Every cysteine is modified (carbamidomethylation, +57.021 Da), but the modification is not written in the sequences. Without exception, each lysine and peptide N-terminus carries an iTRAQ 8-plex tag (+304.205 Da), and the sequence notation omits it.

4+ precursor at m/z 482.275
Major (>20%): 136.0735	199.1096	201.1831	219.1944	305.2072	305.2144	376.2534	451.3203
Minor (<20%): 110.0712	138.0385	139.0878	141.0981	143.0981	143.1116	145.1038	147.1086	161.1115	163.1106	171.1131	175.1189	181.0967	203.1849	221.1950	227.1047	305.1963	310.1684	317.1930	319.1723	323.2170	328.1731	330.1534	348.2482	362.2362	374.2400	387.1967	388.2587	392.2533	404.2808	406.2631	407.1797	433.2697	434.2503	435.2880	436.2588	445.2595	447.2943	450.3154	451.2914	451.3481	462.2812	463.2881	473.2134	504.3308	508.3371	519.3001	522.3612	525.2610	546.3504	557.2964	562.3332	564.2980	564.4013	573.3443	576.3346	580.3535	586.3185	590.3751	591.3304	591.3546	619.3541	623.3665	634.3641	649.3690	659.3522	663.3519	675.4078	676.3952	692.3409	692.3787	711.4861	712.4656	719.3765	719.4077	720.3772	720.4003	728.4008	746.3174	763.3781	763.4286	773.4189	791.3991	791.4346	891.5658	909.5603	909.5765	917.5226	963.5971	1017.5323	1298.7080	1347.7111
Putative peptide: ASQEAPEPTFIK (secure, 99%)
Modified residues: only the fixed ones
Chemical formula: C73[13C]14H140N20[15N]2O26
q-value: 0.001
Taxon: Arachis hypogaea
Observed mass: 1925.071 Da
Residues whose order the peaks leave open: P6-E7, P8-T9
Peak identities: 305.2144: tag ion; 348.2482: a1; 376.2534: b1; 435.2880: a2; 451.3203: y1; 463.2881: b2; 564.4013: y2; 573.3443: b3-H2O; 591.3304: b3; 711.4861: y3; 720.3772: b4; 763.4286: a5; 773.4189: b5-H2O; 791.4346: b5; 891.5658: y5-H2O; 909.5765: y5; 1017.5323: b7

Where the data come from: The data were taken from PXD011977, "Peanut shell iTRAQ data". The sample was sourced from Arachis hypogaea. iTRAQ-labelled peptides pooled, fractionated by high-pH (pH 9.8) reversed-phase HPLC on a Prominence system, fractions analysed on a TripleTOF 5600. Digestion of the proteins employed trypsin. Acquisition was done on TripleTOF 5600.